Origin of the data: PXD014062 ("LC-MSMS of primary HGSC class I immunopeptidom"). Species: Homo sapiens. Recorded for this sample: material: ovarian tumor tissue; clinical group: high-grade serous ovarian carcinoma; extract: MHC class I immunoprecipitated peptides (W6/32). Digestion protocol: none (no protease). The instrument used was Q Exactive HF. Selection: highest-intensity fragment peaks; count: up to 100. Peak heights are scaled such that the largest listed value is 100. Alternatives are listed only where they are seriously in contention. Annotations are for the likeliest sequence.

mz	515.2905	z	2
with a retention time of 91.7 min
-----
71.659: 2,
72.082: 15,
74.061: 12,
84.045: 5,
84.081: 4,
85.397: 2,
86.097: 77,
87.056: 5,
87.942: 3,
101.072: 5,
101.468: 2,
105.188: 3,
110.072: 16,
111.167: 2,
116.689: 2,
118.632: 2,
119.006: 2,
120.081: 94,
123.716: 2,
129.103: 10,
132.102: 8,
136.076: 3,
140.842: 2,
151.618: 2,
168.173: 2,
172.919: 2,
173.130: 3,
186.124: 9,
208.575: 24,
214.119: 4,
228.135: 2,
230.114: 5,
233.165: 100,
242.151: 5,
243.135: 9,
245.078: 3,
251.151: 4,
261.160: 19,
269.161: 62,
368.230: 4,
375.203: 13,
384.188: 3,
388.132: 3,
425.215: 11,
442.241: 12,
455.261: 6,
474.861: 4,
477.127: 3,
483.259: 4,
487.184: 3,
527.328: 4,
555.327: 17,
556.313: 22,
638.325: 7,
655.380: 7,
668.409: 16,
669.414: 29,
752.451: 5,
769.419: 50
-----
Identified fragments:
imm(V)	72.082
imm(T)	74.061
imm(L/I)	86.097
imm(N)	87.056
imm(H)	110.072
imm(F)	120.081
y1	132.102
int. NV-CO	186.124
int. NV	214.119
y4 2+	228.135
a2	233.165
y2-H2O	251.151
b2	261.160
y2	269.161
y3	368.230
b3	375.203
int. TSVH	425.215
y4	455.261
y5	556.313
y6	655.380
y7	769.419
Putative IDs:
#1 FLNVTSVHL (firm, 99%)
Modified residues: none
Elemental formula: C48H76N12O13
Precursor error: +0.9 ppm
Intensity explained: 72%
Bond coverage: 7 of 8
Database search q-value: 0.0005
Protein's organism: Homo sapiens
Precursor neutral mass: 1028.566 Da
Stretches of unproven order: F1-L2